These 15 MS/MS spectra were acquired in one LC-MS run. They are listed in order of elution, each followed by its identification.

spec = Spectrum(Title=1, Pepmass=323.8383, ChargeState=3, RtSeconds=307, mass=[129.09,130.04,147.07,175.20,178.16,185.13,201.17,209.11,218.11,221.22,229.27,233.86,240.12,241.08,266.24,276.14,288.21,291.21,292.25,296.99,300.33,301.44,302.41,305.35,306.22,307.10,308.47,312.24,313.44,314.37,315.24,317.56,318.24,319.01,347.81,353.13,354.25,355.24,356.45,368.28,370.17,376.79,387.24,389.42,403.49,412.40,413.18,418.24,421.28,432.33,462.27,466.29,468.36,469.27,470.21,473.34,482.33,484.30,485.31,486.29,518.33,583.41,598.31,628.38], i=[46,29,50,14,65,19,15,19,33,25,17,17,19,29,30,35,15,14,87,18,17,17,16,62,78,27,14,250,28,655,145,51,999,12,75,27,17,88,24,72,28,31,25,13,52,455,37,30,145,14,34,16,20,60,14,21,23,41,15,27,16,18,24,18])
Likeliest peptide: KEEVEHAK 0.99
Formula: C41H68N12O15 | Monoisotopic mass: 968.4927 Da | Share of listed intensity explained: 46% | Bond coverage: 6 of 7 | Protein: Glutamate synthase (NADPH/NADH) small chain (SAMN02745229_00054, A0A1M5PPK3) | Species: Butyrivibrio fibrisolvens
Peaks accounted for: 147.07 -> y1 | 218.11 -> y2 | 292.25 -> y5^2 | 318.24 -> prec-H2O^3 | 355.24 -> y3 | 370.17 -> b3-NH3 | 376.79 -> b6^2 | 387.24 -> b3 | 412.40 -> b7^2 | 421.28 -> y7^2 | 484.30 -> y4 | 485.31 -> y4 M+1 | 486.29 -> b4

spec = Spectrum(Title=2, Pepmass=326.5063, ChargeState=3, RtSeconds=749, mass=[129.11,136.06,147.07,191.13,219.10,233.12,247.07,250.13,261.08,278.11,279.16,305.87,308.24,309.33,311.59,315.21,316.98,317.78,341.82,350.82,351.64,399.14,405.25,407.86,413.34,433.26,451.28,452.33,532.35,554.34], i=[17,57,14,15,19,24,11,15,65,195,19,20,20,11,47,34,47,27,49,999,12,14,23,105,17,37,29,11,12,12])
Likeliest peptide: YNPAAEGKK 0.99
Formula: C43H68N12O14 | Monoisotopic mass: 976.4978 Da | Share of listed intensity explained: 71% | Bond coverage: 2 of 8 | Protein: Pyruvate:ferredoxin oxidoreductase (SAMN02745229_01393, A0A1M5XY24) | Species: Butyrivibrio fibrisolvens
Peaks accounted for: 261.08 -> b2-NH3 | 278.11 -> b2 | 341.82 -> y7-H2O^2 | 350.82 -> y7^2 | 407.86 -> y8^2

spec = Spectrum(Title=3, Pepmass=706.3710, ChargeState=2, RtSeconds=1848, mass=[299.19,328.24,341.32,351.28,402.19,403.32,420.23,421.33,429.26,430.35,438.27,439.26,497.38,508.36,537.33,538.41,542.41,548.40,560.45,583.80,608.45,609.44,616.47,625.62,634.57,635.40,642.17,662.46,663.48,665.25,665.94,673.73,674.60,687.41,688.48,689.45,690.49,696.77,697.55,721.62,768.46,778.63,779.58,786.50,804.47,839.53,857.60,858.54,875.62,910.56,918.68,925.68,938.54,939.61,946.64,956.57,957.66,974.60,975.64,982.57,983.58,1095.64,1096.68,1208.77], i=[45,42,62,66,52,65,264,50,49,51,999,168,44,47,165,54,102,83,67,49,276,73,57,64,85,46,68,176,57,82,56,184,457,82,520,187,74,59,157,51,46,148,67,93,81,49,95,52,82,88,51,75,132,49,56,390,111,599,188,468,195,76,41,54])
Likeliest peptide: GSTAIGM[+15.9949]GIAVPHGK 0.99
Formula: C60H102N18O19S | Monoisotopic mass: 1410.7289 Da | Share of listed intensity explained: 64% | Bond coverage: 10 of 14 | Protein: PTS system, fructose-specific IIC component (SAMN02745229_00588, A0A1M5TQ28) | Species: Butyrivibrio fibrisolvens
Peaks accounted for: 299.19 -> b4-H2O | 341.32 -> y3 | 402.19 -> a5 | 420.23 -> y4-H2O | 430.35 -> b5 | 438.27 -> y4 | 439.26 -> y4 M+1 | 537.33 -> y5 | 538.41 -> y5 M+1 | 548.40 -> y11^2 | 608.45 -> y6 | 609.44 -> y6 M+1 | 616.47 -> b7-H2O | 634.57 -> y13^2 or b7 | 697.55 -> prec-H2O^2 | 721.62 -> y7 | 778.63 -> y8 | 779.58 -> y8 M+1 | 786.50 -> b9-H2O | 804.47 -> b9 | 857.60 -> b10-H2O | 858.54 -> b10-H2O M+1 | 875.62 -> b10 | 925.68 -> y9 | 946.64 -> a11 | 956.57 -> b11-H2O | 957.66 -> b11-H2O M+1 | 974.60 -> b11 | 975.64 -> b11 M+1 | 982.57 -> y10 | 983.58 -> y10 M+1 | 1095.64 -> y11 | 1096.68 -> y11 M+1 | 1208.77 -> b13

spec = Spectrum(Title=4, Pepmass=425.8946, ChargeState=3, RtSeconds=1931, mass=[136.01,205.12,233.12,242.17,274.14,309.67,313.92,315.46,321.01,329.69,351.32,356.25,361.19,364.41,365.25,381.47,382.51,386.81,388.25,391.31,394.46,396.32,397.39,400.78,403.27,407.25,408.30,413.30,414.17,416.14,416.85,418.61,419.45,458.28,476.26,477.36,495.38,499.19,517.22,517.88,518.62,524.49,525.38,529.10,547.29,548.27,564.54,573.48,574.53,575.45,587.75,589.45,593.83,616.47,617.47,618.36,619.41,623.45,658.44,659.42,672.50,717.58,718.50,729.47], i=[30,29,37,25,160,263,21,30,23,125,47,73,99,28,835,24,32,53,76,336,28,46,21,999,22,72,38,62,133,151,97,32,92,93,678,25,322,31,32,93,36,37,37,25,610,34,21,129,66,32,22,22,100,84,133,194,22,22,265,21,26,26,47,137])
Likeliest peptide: KLPGVYAADDRA 0.99
Formula: C56H90N16O18 | Monoisotopic mass: 1274.6619 Da | Share of listed intensity explained: 72% | Bond coverage: 8 of 11 | Protein: Phosphoglycerate kinase (pgk, A0A1M6EF15) | Species: Butyrivibrio fibrisolvens
Peaks accounted for: 242.17 -> b2 | 274.14 -> y5^2 | 309.67 -> y6^2 | 329.69 -> b6^2 | 361.19 -> y3 | 365.25 -> b7^2 | 391.31 -> y7^2 | 396.32 -> b4 | 400.78 -> b8^2 | 458.28 -> b9^2 or y4-H2O | 476.26 -> y4 | 495.38 -> b5 | 517.88 -> y10^2 | 547.29 -> y5 | 548.27 -> y5 M+1 | 593.83 -> b11^2 | 618.36 -> y6 | 619.41 -> y6 M+1 | 658.44 -> b6 | 659.42 -> b6 M+1 | 729.47 -> b7

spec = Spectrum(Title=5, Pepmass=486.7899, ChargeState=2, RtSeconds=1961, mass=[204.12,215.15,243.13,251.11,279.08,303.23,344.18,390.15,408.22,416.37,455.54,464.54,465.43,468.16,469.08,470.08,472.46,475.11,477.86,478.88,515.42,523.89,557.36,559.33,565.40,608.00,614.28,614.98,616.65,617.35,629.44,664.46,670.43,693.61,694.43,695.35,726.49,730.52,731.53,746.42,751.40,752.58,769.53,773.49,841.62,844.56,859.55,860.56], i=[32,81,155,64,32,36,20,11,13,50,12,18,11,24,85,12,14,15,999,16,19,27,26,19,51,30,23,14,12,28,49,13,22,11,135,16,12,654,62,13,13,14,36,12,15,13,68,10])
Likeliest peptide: IETNVVIGK 0.98
Formula: C43H77N11O14 | Monoisotopic mass: 971.5651 Da | Share of listed intensity explained: 71% | Bond coverage: 5 of 8 | Protein: Glutamate synthase (NADPH), homotetrameric (gltA, C7G817) | Species: Roseburia intestinalis
Peaks accounted for: 204.12 -> y2 | 215.15 -> a2 | 243.13 -> b2 | 416.37 -> y4 | 477.86 -> prec-H2O^2 | 557.36 -> b5 | 629.44 -> y6 | 730.52 -> y7 | 731.53 -> y7 M+1 | 769.53 -> b7 | 859.55 -> y8 | 860.56 -> y8 M+1

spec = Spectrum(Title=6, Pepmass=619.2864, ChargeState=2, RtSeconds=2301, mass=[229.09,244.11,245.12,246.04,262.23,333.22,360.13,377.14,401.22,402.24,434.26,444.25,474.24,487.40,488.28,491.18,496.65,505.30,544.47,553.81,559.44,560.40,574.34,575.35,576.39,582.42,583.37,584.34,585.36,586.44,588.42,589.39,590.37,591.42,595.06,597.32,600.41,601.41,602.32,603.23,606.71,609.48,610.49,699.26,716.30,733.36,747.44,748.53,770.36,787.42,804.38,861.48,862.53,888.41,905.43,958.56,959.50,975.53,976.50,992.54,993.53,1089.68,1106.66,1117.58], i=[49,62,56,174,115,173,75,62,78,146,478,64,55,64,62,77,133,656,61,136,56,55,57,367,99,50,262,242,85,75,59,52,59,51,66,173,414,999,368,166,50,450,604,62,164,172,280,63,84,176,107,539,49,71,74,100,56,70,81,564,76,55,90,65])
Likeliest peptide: MNMNELATASR 0.99
Formula: C48H84N16O18S2 | Monoisotopic mass: 1236.5591 Da | Share of listed intensity explained: 63% | Bond coverage: 8 of 10 | Protein: Acetolactate synthase (SAMN02745229_00035, A0A1M5PNS0) | Species: Butyrivibrio fibrisolvens
Peaks accounted for: 229.09 -> b2-NH3 | 246.04 -> b2 | 262.23 -> y2 | 333.22 -> y3 | 360.13 -> b3-NH3 | 377.14 -> b3 | 434.26 -> y4 | 474.24 -> b4-NH3 | 491.18 -> b4 | 496.65 -> y9^2 | 505.30 -> y5 | 553.81 -> y10^2 | 601.41 -> y6-NH3 | 602.32 -> y6-NH3 M+1 | 610.49 -> prec-H2O^2 | 716.30 -> b6-NH3 | 733.36 -> b6 | 747.44 -> y7 | 748.53 -> y7 M+1 | 787.42 -> b7-NH3 | 804.38 -> b7 | 861.48 -> y8 | 862.53 -> y8 M+1 | 888.41 -> b8-NH3 | 905.43 -> b8 | 975.53 -> y9-NH3 | 976.50 -> b9 | 992.54 -> y9 | 993.53 -> y9 M+1 | 1106.66 -> y10

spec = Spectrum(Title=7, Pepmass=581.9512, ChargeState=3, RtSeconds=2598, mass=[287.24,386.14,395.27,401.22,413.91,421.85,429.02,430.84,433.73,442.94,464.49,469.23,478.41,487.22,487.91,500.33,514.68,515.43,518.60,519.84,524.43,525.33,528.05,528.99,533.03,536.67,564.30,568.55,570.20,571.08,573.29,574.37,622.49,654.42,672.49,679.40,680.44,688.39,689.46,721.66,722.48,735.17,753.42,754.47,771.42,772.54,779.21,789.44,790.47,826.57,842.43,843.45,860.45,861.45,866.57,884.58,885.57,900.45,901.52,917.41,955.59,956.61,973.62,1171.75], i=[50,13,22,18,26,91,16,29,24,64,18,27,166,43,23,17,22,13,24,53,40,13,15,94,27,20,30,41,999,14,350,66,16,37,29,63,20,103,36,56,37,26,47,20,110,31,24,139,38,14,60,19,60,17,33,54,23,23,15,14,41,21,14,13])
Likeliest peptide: EKDADIVLATDPDADR 0.90
Formula: C72H118N20O30 | Monoisotopic mass: 1742.8323 Da | Share of listed intensity explained: 51% | Bond coverage: 6 of 15 | Protein: Phosphoglucomutase (SAMN02745229_04039, A0A1M6G7G0) | Species: Butyrivibrio fibrisolvens
Peaks accounted for: 287.24 -> y5^2 | 395.27 -> y7^2 | 421.85 -> y8-H2O^2 | 430.84 -> y8^2 | 442.94 -> b8^2 | 478.41 -> b9^2 or y9-H2O^2 | 487.22 -> y9^2 | 528.99 -> b10^2 | 573.29 -> y5 | 574.37 -> y5 M+1 | 654.42 -> b6-H2O | 672.49 -> b6 | 688.39 -> y6 | 689.46 -> y6 M+1 | 753.42 -> b7-H2O | 754.47 -> b7-H2O M+1 | 771.42 -> b7 | 772.54 -> b7 M+1 | 789.44 -> y7 | 790.47 -> y7 M+1 | 842.43 -> y8-H2O | 843.45 -> y8-H2O M+1 | 860.45 -> y8 | 861.45 -> y8 M+1 | 866.57 -> b8-H2O | 884.58 -> b8 | 885.57 -> b8 M+1 | 955.59 -> b9 | 956.61 -> b9 M+1

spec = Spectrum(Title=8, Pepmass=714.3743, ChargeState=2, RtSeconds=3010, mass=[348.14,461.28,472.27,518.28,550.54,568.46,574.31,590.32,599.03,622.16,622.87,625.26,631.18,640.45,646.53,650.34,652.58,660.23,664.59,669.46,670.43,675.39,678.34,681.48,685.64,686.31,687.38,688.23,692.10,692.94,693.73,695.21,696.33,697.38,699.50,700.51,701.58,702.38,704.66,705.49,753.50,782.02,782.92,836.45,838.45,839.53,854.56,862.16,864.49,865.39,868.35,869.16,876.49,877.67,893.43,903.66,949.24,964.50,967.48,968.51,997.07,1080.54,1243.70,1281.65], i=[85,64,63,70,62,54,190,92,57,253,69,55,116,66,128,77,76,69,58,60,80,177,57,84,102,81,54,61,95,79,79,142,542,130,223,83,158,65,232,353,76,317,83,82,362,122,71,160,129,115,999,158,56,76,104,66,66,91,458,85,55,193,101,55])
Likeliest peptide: IAYIEYTGDGVVK 0.99
Formula: C66H102N14O21 | Monoisotopic mass: 1426.7344 Da | Share of listed intensity explained: 31% | Bond coverage: 7 of 12 | Protein: DNA-directed RNA polymerase subunit alpha (rpoA, A0A1M5ZS54) | Species: Butyrivibrio fibrisolvens
Peaks accounted for: 348.14 -> b3 | 461.28 -> b4 | 574.31 -> y6 | 590.32 -> b5 | 675.39 -> y7 | 705.49 -> prec-H2O^2 | 753.50 -> b6 | 836.45 -> b7-H2O | 838.45 -> y8 | 839.53 -> y8 M+1 | 854.56 -> b7 | 893.43 -> b8-H2O | 967.48 -> y9 | 968.51 -> y9 M+1 | 1080.54 -> y10 | 1243.70 -> y11 | 1281.65 -> b12

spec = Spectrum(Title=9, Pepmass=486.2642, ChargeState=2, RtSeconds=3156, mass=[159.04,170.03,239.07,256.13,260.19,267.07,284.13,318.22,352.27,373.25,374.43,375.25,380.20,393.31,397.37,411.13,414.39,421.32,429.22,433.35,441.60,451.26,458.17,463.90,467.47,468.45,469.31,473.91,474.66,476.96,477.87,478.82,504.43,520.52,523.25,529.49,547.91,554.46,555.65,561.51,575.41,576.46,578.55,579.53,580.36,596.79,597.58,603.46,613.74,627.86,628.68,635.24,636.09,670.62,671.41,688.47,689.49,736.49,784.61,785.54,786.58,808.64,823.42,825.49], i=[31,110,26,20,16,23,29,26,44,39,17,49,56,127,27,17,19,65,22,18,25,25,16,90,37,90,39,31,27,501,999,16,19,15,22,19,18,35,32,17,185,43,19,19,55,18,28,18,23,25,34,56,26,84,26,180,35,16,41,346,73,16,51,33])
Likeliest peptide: WPIAELDK 0.99
Formula: C46H70N10O13 | Monoisotopic mass: 970.5124 Da | Share of listed intensity explained: 41% | Bond coverage: 6 of 7 | Protein: Glycine--tRNA ligase (glyQS, A0A1M5ZIQ0) | Species: Butyrivibrio fibrisolvens
Peaks accounted for: 284.13 -> b2 | 375.25 -> y3 | 393.31 -> y7^2 | 397.37 -> b3 | 468.45 -> b4 | 469.31 -> b4 M+1 | 476.96 -> prec-H2O^2 | 575.41 -> y5 | 576.46 -> y5 M+1 | 688.47 -> y6 | 689.49 -> y6 M+1 | 785.54 -> y7 | 786.58 -> y7 M+1 | 825.49 -> b7

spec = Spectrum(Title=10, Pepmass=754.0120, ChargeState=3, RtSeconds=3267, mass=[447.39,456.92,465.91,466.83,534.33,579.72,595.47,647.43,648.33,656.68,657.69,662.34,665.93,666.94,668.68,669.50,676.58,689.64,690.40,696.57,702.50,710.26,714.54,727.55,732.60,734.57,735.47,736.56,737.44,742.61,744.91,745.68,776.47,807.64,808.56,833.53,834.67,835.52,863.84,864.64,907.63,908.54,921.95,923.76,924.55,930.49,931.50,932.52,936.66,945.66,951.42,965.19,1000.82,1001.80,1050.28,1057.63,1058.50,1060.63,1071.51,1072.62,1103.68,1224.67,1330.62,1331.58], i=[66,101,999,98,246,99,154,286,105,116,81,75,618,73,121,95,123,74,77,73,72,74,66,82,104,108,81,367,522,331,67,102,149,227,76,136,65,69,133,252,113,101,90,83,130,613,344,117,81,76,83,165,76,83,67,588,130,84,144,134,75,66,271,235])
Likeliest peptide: SDESYKDVFSGDPGELSSNVK 0.99
Formula: C96H146N24O39 | Monoisotopic mass: 2259.0179 Da | Share of listed intensity explained: 59% | Bond coverage: 12 of 20 | Protein: Uncharacterized protein (SAMN02745229_03262, A0A1M6C331) | Species: Butyrivibrio fibrisolvens
Peaks accounted for: 447.39 -> y4 | 465.91 -> y9^2 | 534.33 -> y5 | 579.72 -> b10^2 | 595.47 -> y12^2 | 647.43 -> y6 | 648.33 -> y6 M+1 | 665.93 -> b12^2 | 710.26 -> b6 | 714.54 -> b13^2 | 742.61 -> b14^2 | 776.47 -> y7 | 807.64 -> b15^2 | 833.53 -> y8 | 834.67 -> y8 M+1 | 863.84 -> b16^2 | 907.63 -> b17^2 | 924.55 -> b8 | 930.49 -> y9 | 931.50 -> y9 M+1 | 965.19 -> y18^2 | 1057.63 -> b20^2 | 1071.51 -> b9 | 1330.62 -> b12 | 1331.58 -> b12 M+1

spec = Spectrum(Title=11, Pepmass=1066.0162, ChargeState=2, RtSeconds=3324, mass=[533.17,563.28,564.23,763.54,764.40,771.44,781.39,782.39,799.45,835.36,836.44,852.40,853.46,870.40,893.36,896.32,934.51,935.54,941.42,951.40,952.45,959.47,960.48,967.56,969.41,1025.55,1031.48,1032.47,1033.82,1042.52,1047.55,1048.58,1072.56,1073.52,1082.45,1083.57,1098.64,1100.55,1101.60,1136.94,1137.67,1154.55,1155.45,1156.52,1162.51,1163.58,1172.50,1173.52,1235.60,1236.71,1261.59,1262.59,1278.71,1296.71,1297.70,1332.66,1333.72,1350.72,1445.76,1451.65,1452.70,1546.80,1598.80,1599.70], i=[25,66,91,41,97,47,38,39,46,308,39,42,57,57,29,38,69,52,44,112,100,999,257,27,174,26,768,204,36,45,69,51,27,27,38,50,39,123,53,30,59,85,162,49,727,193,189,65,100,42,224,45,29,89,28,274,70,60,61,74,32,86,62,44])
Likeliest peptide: ANNADVTIAVMPVPM[+15.9949]EEASR 0.90
Formula: C88H147N25O32S2 | Monoisotopic mass: 2130.0085 Da | Share of listed intensity explained: 57% | Bond coverage: 8 of 19 | Protein: Glucose-1-phosphate adenylyltransferase (glgC, A0A1M5XXM6) | Species: Butyrivibrio fibrisolvens
Peaks accounted for: 771.44 -> a8 | 781.39 -> b8-H2O | 782.39 -> b8-NH3 | 799.45 -> b8 | 835.36 -> y7 | 836.44 -> y7 M+1 | 852.40 -> b9-H2O | 853.46 -> b9-NH3 | 870.40 -> b9 | 934.51 -> y8 | 935.54 -> y8 M+1 | 951.40 -> b10-H2O | 969.41 -> b10 | 1031.48 -> y9 | 1032.47 -> y9 M+1 | 1072.56 -> a11 | 1082.45 -> b11-H2O | 1083.57 -> b11-NH3 | 1100.55 -> b11 | 1101.60 -> b11 M+1 | 1162.51 -> y10 | 1163.58 -> y10 M+1 | 1261.59 -> y11 | 1262.59 -> y11 M+1 | 1278.71 -> b13-H2O | 1296.71 -> b13 | 1297.70 -> b13 M+1 | 1332.66 -> y12 | 1333.72 -> y12 M+1 | 1445.76 -> y13 | 1546.80 -> y14

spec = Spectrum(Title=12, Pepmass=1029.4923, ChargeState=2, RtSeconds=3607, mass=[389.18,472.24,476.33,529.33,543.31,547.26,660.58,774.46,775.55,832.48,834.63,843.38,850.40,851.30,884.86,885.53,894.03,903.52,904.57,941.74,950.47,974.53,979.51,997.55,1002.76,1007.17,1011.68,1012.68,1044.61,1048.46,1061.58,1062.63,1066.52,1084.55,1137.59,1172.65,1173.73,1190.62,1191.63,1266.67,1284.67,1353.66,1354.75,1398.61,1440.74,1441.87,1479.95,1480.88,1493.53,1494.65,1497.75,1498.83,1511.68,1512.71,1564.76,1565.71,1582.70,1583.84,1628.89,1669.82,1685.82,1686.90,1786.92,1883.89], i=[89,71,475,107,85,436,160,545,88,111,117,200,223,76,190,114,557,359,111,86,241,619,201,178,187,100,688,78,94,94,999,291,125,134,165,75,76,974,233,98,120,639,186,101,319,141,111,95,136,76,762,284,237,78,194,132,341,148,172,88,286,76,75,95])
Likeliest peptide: ASITGMGSYESAENLASTIR 0.99
Formula: C85H140N24O33S | Monoisotopic mass: 2056.9735 Da | Share of listed intensity explained: 85% | Bond coverage: 17 of 19 | Protein: Multifunctional fusion protein (secD, A0A1M6EX27) | Species: Butyrivibrio fibrisolvens
Peaks accounted for: 389.18 -> y3 | 476.33 -> y4 | 529.33 -> y5-H2O | 543.31 -> b6-H2O | 547.26 -> y5 | 660.58 -> y6 | 774.46 -> y7 | 775.55 -> y7 M+1 | 834.63 -> y16-H2O^2 | 843.38 -> y16^2 | 850.40 -> b9-H2O | 851.30 -> b9-H2O M+1 | 885.53 -> y8-H2O | 894.03 -> y17^2 | 903.52 -> y8 | 904.57 -> y8 M+1 | 950.47 -> y18^2 | 974.53 -> y9 | 979.51 -> b10-H2O | 997.55 -> b10 | 1044.61 -> y10-NH3 | 1061.58 -> y10 | 1062.63 -> y10 M+1 | 1066.52 -> b11-H2O | 1084.55 -> b11 | 1137.59 -> b12-H2O | 1172.65 -> y11-H2O | 1173.73 -> y11-NH3 | 1190.62 -> y11 | 1191.63 -> y11 M+1 | 1284.67 -> b13 | 1353.66 -> y12 | 1354.75 -> y12 M+1 | 1398.61 -> b14 | 1440.74 -> y13 | 1441.87 -> y13 M+1 | 1497.75 -> y14 | 1498.83 -> y14 M+1 | 1511.68 -> b15 | 1512.71 -> b15 M+1 | 1564.76 -> b16-H2O | 1582.70 -> b16 | 1583.84 -> b16 M+1 | 1628.89 -> y15 | 1669.82 -> b17 | 1685.82 -> y16 | 1686.90 -> y16 M+1 | 1786.92 -> y17 | 1883.89 -> b19

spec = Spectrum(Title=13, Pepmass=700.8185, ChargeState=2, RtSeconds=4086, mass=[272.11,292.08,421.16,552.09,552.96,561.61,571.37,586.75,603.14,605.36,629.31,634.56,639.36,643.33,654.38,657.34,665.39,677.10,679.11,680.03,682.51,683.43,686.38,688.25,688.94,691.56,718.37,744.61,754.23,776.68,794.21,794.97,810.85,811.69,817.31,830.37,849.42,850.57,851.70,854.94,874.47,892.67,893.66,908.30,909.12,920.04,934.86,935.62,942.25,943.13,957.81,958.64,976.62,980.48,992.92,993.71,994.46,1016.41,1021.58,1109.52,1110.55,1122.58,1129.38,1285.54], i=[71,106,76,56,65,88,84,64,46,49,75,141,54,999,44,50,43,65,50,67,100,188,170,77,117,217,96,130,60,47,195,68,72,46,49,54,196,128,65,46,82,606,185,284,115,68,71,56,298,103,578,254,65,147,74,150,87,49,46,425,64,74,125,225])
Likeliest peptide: YQEMYDWLRP 0.99
Formula: C65H89N15O18S | Monoisotopic mass: 1399.6231 Da | Share of listed intensity explained: 34% | Bond coverage: 8 of 9 | Protein: Glycogen synthase (glgA, A0A1M5X2V7) | Species: Butyrivibrio fibrisolvens
Peaks accounted for: 272.11 -> y2 | 292.08 -> b2 | 421.16 -> b3 | 552.09 -> b4 | 571.37 -> y4 | 643.33 -> b9^2 | 686.38 -> y5 | 830.37 -> b6 | 849.42 -> y6 | 850.57 -> y6 M+1 | 980.48 -> y7 | 1016.41 -> b7 | 1109.52 -> y8 | 1110.55 -> y8 M+1 | 1129.38 -> b8 | 1285.54 -> b9

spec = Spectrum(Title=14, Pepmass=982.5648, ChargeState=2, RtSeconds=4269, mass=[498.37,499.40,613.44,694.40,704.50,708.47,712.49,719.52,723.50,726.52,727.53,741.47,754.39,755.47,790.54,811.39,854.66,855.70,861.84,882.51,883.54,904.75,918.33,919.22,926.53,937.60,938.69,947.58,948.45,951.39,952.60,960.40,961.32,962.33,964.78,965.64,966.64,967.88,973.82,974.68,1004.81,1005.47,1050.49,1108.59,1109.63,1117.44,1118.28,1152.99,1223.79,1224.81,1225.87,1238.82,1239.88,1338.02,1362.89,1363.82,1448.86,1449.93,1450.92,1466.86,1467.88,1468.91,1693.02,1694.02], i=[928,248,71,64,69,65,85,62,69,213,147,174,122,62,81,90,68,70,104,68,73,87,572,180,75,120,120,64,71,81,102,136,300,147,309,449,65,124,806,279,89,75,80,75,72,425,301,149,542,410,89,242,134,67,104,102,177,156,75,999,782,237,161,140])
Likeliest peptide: EITQIRPLSAEIDLIPR 0.99
Formula: C87H150N24O27 | Monoisotopic mass: 1963.1102 Da | Share of listed intensity explained: 59% | Bond coverage: 10 of 16 | Protein: Polyribonucleotide nucleotidyltransferase (pnp, A0A1M6CEG3) | Species: Butyrivibrio fibrisolvens
Peaks accounted for: 498.37 -> y4 | 499.40 -> y4 M+1 | 613.44 -> y5 | 708.47 -> y6-H2O | 723.50 -> b6-H2O | 726.52 -> y6 | 741.47 -> b6 | 790.54 -> b14^2 | 855.70 -> y7 | 861.84 -> y15^2 | 918.33 -> y16^2 | 926.53 -> y8 | 973.82 -> prec-H2O^2 | 1108.59 -> y10-H2O | 1223.79 -> y11 | 1224.81 -> y11 M+1 | 1238.82 -> b11 | 1239.88 -> b11 M+1 | 1362.89 -> y12-NH3 | 1363.82 -> y12-NH3 M+1 | 1448.86 -> b13-H2O | 1449.93 -> b13-H2O M+1 | 1466.86 -> b13 | 1467.88 -> b13 M+1 | 1693.02 -> b15 | 1694.02 -> b15 M+1

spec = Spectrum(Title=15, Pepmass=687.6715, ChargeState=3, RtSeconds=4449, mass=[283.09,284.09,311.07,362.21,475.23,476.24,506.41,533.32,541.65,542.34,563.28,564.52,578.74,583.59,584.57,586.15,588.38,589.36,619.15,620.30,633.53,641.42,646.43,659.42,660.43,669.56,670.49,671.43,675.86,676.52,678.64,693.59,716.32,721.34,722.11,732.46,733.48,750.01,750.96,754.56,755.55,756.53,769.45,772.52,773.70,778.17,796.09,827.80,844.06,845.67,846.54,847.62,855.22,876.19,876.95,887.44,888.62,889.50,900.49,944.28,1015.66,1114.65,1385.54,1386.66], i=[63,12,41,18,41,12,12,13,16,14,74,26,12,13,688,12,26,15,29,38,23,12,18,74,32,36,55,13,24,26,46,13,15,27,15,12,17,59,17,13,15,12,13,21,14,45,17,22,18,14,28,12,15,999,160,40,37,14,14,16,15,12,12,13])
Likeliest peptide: YFPVLDEDDKYIGMISR 0.99
Formula: C94H141N21O29S | Monoisotopic mass: 2059.9925 Da | Share of listed intensity explained: 65% | Bond coverage: 5 of 16 | Protein: inorganic diphosphatase (SAMN02745229_00375, A0A1M5SRM7) | Species: Butyrivibrio fibrisolvens
Peaks accounted for: 283.09 -> a2 | 311.07 -> b2 | 563.28 -> y5 | 584.57 -> y15^3 | 620.30 -> b5 | 633.53 -> y16^3 | 659.42 -> y6-NH3 | 660.43 -> y6-NH3 M+1 | 676.52 -> y6 | 721.34 -> y12^2 | 750.01 -> b12^2 | 876.19 -> y15^2

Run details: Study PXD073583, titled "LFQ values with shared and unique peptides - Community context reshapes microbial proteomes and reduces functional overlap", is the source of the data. Cell pellets sonicated, proteins separated by SDS-PAGE with in-gel digestion, or S-Trap plus basic pH reversed-phase fractionation for pairwise pellets; supernatants enriched with StrataClean beads then gel. C18 nanoLC, CID data-dependent MS/MS on LTQ Orbitrap, Velos Pro or Elite. The sample was digested using trypsin. Which fragmentation method? CID. MS2 resolution: low (0.5 m/z tolerance).